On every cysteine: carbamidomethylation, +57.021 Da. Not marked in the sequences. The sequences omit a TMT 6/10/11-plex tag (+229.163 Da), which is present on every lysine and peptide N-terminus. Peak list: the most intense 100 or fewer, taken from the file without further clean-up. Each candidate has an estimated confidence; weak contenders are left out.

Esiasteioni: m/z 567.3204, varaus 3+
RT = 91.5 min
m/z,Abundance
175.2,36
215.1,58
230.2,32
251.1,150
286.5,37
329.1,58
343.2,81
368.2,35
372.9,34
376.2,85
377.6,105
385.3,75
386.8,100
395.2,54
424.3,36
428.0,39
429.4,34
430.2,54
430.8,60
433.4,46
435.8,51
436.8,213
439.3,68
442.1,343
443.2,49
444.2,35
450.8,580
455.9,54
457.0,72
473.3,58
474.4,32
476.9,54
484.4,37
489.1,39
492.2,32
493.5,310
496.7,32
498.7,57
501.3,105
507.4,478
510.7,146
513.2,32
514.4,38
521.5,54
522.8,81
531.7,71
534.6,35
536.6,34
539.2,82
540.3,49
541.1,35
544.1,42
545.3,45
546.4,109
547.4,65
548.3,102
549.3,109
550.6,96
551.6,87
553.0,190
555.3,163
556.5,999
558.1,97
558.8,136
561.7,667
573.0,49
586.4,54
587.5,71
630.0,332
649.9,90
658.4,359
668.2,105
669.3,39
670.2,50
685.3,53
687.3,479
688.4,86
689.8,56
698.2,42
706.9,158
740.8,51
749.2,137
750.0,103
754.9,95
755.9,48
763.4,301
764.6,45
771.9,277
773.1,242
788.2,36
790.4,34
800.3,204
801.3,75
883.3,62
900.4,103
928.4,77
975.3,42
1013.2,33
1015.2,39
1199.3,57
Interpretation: RDALSQLMNGPIR
Match probability: 99%
Modifications: only the fixed ones | Elemental formula: C69[13C]4H127N22[15N]O21S | Error: -0.5 ppm | Intensity explained: 47% | From protein: Retinoid-inducible serine carboxypeptidase (SCPEP1, Q9HB40) | Residues the ladder does not order: R1-D2, A3-L4
Assigned peaks: 251.1 (b2 2+) | 343.2 (b4 2+) | 385.3 (y3) | 386.8 (b5 2+) | 442.1 (y4) | 443.2 (y4 isotope) | 450.8 (b6 2+) | 501.3 (b2) | 507.4 (b7 2+) | 539.2 (y5-NH3) | 556.5 (y5) | 630.0 (b9 2+) | 658.4 (b10 2+) | 668.2 (b4-NH3) | 669.3 (b4-NH3 isotope) | 685.3 (b4) | 687.3 (y6) | 688.4 (y6 isotope) | 706.9 (b11 2+) | 763.4 (b12 2+) | 800.3 (y7) | 801.3 (y7 isotope) | 900.4 (b6) | 928.4 (y8)

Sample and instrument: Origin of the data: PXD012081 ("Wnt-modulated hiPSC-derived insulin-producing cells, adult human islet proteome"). Sample species: Homo sapiens. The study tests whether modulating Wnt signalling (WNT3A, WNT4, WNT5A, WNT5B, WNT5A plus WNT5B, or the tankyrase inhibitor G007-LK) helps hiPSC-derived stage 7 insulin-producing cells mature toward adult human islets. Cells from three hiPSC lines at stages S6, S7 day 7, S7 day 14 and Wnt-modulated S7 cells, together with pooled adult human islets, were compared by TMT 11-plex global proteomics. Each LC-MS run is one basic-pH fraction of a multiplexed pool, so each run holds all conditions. Sample details: run type: fraction series; material: hiPSC-derived pancreatic endocrine cells and adult pancreatic islets (mixed in TMT pool); extract: basic pH reversed-phase peptide fraction. Proteins were cut into peptides with trypsin. Acquired on Orbitrap Fusion with CID. The fragment scans are low resolution (about ±0.5 m/z).